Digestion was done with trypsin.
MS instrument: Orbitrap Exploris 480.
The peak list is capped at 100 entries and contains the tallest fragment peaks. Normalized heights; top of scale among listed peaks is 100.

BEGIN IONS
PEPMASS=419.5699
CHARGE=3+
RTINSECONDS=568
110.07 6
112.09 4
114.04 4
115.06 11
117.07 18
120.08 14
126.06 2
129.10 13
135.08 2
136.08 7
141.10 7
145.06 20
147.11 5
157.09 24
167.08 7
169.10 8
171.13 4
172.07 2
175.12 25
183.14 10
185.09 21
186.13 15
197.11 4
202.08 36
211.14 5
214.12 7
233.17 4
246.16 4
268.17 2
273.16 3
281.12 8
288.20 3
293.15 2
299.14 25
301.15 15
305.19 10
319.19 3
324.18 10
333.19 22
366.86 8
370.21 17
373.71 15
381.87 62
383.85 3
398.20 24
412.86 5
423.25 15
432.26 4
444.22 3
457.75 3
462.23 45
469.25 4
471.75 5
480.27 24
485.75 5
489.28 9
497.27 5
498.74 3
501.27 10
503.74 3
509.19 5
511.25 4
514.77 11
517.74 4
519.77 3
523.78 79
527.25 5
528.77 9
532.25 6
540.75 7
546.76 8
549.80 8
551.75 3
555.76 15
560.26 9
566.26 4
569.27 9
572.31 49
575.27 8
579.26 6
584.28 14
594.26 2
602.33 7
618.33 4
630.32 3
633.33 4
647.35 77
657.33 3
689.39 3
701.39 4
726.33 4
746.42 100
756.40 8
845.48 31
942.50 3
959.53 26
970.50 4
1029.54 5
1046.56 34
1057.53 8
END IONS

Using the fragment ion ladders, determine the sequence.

For precursor m/z 419.5699 and charge 3+: neutral mass 1255.688 Da.

y ladder, read from the C-terminal end, beginning with water plus a proton (19.018):
y1 175.12: +156.10 = R
y2 246.16: +71.04 = A
y3 333.19: +87.03 = S
y4 462.23: +129.04 = E
y5 647.35: +185.12 = K(+57.02)
y6 746.42: +99.07 = V
y7 845.48: +99.06 = V
y8 959.53: +114.05 = N
y9 1046.56: +87.03 = S
Mass difference, last y ion to MH+: 210.14 = maybe L/I + P; order not shown

Sequence with mass gaps: [210.14 Da]SNVVK(+57.02)ESAR.

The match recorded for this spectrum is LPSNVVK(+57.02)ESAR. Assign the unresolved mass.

210.14: LP, 210.137 by calculation
Calculated mass 1255.688 Da; observed 1255.688 Da.

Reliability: 0.90
Matched peaks: {"175.12": "y1", "246.16": "y2", "333.19": "y3", "462.23": "y4", "647.35": "y5", "324.18": "y5^2", "746.42": "y6", "373.71": "y6^2", "845.48": "y7", "423.25": "y7^2", "959.53": "y8", "480.27": "y8^2", "1046.56": "y9", "523.78": "y9^2", "572.31": "y10^2", "381.87": "y10^3", "211.14": "b2", "444.22": "y4-18", "630.32": "y5-17", "942.50": "y8-17", "497.27": "b9-18^2", "167.08": "internal-PS-18", "185.09": "internal-PS", "202.08": "internal-SN", "281.12": "internal-PSN-18", "299.14": "internal-PSN", "301.15": "internal-SNV", "398.20": "internal-PSNV", "501.27": "internal-VK(+57.02)ES", "112.09": "imm R-17"}